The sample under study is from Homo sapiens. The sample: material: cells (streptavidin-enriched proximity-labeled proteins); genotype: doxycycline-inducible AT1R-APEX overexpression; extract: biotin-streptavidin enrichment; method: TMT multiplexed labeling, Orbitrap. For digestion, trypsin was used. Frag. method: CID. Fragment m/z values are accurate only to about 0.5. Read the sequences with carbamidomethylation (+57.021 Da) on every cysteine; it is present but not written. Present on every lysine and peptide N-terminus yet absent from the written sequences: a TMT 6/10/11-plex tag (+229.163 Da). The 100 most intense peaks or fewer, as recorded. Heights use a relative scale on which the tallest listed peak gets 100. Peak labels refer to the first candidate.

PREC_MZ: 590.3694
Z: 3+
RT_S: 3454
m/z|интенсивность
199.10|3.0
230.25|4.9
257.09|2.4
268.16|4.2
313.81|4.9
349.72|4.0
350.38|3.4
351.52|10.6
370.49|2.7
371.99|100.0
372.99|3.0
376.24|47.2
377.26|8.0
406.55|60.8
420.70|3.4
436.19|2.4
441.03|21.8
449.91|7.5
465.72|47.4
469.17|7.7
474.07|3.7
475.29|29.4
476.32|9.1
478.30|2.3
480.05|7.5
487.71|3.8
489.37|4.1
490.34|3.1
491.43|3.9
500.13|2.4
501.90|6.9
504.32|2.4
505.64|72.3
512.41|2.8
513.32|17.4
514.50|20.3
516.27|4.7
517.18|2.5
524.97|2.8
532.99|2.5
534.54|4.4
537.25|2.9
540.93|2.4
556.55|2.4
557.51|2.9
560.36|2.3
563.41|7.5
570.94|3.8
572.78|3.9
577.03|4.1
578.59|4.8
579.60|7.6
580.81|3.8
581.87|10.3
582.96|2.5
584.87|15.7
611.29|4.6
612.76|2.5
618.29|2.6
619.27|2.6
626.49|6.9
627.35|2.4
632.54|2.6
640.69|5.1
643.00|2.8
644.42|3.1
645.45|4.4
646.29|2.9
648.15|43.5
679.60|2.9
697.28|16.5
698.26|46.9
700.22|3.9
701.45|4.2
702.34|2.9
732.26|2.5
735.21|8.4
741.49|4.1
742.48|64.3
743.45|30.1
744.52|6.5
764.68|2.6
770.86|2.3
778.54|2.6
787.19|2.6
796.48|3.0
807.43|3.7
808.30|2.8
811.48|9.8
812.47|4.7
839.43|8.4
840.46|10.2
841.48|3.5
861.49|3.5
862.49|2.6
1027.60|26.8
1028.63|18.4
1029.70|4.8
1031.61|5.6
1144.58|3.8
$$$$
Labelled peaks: 376.24 -> y1; 475.29 -> y2; 645.45 -> y4; 742.48 -> y5; 371.99 -> y5²⁺; 436.19 -> y6²⁺; 735.21 -> y12²⁺; 698.26 -> b5; 811.48 -> b6; 406.55 -> b6²⁺; 1027.60 -> b8; 514.50 -> b8²⁺; 648.15 -> b11²⁺; 697.28 -> b12²⁺; 441.03 -> b7-H2O²⁺; 377.26 -> y1+i; 476.32 -> y2+i; 743.45 -> y5+i; 812.47 -> b6+i; 1028.63 -> b8+i
Peptide call: AGNILLSEPGLVK
ID confidence: 99%
Mods: only the fixed ones; Chemical formula: C75[13C]8H143N17[15N]2O22; Error: -0.0 ppm; Bond coverage: 8 of 12; Species: Homo sapiens; Order not shown by the fragments: G2-L5, G10-L11